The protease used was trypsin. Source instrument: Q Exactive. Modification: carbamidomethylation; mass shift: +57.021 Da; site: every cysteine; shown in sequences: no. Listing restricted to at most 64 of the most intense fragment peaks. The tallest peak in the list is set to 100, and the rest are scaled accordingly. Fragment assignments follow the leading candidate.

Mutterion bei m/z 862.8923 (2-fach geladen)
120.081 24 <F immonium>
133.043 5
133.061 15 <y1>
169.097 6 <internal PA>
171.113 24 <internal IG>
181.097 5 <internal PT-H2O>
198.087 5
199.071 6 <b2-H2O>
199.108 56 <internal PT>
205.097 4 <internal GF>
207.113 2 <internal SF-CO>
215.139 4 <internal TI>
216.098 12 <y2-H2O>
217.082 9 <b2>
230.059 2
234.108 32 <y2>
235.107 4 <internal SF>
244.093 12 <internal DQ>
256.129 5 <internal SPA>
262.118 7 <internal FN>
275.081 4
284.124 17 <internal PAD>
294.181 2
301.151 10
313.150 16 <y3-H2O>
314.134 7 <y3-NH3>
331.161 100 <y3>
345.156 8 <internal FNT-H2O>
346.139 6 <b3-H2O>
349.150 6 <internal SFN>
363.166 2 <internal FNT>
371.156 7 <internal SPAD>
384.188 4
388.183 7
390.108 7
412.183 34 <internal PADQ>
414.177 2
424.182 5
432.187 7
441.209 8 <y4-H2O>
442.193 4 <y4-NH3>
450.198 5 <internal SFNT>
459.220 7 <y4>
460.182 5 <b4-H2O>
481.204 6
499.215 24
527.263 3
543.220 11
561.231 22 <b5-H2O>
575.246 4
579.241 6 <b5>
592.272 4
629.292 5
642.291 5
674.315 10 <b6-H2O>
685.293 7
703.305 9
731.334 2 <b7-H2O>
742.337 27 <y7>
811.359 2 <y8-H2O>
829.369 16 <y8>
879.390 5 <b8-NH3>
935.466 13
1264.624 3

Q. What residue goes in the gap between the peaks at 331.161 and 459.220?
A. The separation is 128.059, consistent with glutamine (Q) at residue mass 128.059.

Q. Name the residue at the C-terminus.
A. The residue is asparagine (N).

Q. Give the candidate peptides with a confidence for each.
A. ESFNTIGFSPADQPTN (0.99)

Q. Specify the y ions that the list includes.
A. y1, y2, y3, y4, y7 and y8.

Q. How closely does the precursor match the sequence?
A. That is an error of +0.6 ppm, since the calculated m/z is 862.8917.

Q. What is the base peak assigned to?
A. The annotation at m/z 331.161 is y3, which stands for the last 3 residues (PTN), charge 1+.

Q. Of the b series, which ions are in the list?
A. b2 and b5.